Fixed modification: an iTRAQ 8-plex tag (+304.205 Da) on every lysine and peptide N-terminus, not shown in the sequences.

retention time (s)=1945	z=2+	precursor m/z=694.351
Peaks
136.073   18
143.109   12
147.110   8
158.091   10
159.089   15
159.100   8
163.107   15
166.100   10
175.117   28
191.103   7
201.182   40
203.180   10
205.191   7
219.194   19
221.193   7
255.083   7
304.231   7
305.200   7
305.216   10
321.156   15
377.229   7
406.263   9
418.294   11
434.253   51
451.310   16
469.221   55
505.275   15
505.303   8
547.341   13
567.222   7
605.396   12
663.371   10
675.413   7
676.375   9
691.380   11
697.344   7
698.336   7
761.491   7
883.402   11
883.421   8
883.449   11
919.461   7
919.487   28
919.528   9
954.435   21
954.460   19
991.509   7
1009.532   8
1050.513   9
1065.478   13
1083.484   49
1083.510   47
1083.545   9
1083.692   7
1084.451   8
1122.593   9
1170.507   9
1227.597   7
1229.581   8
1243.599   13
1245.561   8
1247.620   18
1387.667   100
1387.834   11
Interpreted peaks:
* 136.07 = imm. Y
* 158.09 = y1-NH3
* 159.09 = imm. W
* 175.12 = y1
* 305.22 = cleaved tag
* 321.16 = y2-NH3
* 406.26 = a1
* 434.25 = b1
* 469.22 = y3
* 567.22 = y4-NH3
* 663.37 = a3
* 691.38 = b3
* 697.34 = y5
* 883.42 = y6
* 919.49 = b5
* 954.46 = y7
* 1050.51 = b6
Sequence: EAWLDMYR
How sure: 99%
Close rivals: none
Mods: only the fixed ones
Elemental formula: C56[13C]7H94N15[15N]O17S
Calculated monoisotopic mass: 1386.6909 Da
Intensity explained: 32%
Backbone bonds with an ion: 6 of 7
Source protein: Aspartate aminotransferase (TEU_04640, A0A097QT89)
Species: Thermococcus eurythermalis
Measured neutral mass: 1386.687 Da
Residues the ladder does not order: L4-D5

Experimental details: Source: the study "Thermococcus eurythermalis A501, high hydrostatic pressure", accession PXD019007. Organism of origin: Thermococcus eurythermalis. Conditions of this sample: strain: A501; material: cells; medium: Thermococcales rich medium; genome: CP008887-CP008888. Proteolysis was carried out with trypsin. Instrument | TripleTOF 5600.